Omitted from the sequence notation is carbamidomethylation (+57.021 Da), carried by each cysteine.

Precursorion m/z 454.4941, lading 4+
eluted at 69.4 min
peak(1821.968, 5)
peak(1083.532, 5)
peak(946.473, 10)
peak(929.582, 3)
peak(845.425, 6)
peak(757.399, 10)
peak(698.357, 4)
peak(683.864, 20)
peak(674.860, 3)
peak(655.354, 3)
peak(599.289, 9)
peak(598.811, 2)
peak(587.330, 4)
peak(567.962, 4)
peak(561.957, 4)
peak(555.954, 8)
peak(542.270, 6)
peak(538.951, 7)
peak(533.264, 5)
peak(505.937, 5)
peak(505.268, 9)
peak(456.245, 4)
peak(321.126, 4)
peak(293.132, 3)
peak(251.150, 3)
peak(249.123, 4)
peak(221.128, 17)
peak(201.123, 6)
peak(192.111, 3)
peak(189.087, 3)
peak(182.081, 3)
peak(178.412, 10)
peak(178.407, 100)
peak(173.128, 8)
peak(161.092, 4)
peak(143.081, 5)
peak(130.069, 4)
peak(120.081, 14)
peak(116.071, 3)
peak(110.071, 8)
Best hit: LSTFGLLHTFVSEHAR
Est. probability: 99%
Chemical formula: C83H127N23O23
Calculated monoisotopic mass: 1813.9475 Da
Precursor error: -0.1 ppm
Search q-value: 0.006
Protein match: DmX-like protein 1 (DMXL1, Q9Y485)
Protein positions: 2957-2972
Organism: Homo sapiens
Residues whose order the peaks leave open: S12-E13, H14-R16
Matched peaks: 192.111 is y3++, 599.289 is y5+, 698.357 is y6+, 845.425 is y7+, 946.473 is y8+, 1083.532 is y9+, 542.270 is y9++, 598.811 is y10++, 655.354 is y11++, 683.864 is y12++, 456.245 is y12+++, 757.399 is y13++, 505.268 is y13+++, 538.951 is y14+++, 567.962 is y15+++, 201.123 is b2+, 533.264 is y9-H2O++, 674.860 is y12-H2O++, 173.128 is a2+, 161.092 is int(ST-CO), 189.087 is int(ST), 221.128 is int(TF-CO), 249.123 is int(TF), 251.150 is int(LH), 110.071 is Imm-H, 120.081 is Imm-F

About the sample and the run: The sample under study is from Homo sapiens. Cross-linking mass spectrometry was used to capture protein interactions within the DMXL1 complex, which relates to V-ATPase. DMXL1 tagged with mNeonGreen was affinity-purified from U2OS cells and the immune complexes were cross-linked on beads with DSSO. The protease used was trypsin. MS instrument: Orbitrap Fusion Lumos | fragmentation: HCD.